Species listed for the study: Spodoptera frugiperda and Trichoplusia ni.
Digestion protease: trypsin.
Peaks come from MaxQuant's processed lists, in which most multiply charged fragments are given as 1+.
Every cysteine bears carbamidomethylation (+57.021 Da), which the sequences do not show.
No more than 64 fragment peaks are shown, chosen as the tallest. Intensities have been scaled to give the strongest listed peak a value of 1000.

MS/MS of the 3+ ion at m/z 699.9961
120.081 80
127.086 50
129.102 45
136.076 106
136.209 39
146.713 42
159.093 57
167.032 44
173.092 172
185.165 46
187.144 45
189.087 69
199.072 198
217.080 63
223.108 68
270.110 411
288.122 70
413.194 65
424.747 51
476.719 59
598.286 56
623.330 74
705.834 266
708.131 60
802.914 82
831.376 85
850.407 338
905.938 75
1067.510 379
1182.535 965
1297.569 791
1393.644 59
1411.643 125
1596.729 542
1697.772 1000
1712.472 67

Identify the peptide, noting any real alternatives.
DTAITWLN(deam)DLESDERYR
P(correct): 98%

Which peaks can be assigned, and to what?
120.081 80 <?>
127.086 50 <?>
129.102 45 <?>
136.076 106 <imm. Y>
136.209 39 <?>
146.713 42 <?>
159.093 57 <imm. W>
167.032 44 <?>
173.092 172 <internal-TA>
185.165 46 <?>
187.144 45 <?>
189.087 69 <a2>
199.072 198 <b2-H2O>
217.080 63 <b2>
223.108 68 <?>
270.110 411 <b3-H2O>
288.122 70 <b3>
413.194 65 <y6(2+)>
424.747 51 <?>
476.719 59 <?>
598.286 56 <?>
623.330 74 <y4>
705.834 266 <y11(2+)>
708.131 60 <?>
802.914 82 <?>
831.376 85 <?>
850.407 338 <?>
905.938 75 <y14(2+)>
1067.510 379 <y8>
1182.535 965 <y9>
1297.569 791 <y10>
1393.644 59 <y11-NH3>
1411.643 125 <?>
1596.729 542 <y12>
1697.772 1000 <y13>
1712.472 67 <?>

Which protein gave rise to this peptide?
UDP-glucose:glycoprotein glucosyltransferase (LOC113492729, A0A7E5VCZ8, Trichoplusia ni), residues 462 to 478.

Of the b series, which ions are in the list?
b2 and b3.

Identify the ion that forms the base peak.
m/z 1697.772 corresponds to y13, i.e. the last 13 residues (TWLNDLESDERYR), charge 1+.

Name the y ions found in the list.
y4, y6, y8, y9, y10, y11, y12, y13 and y14.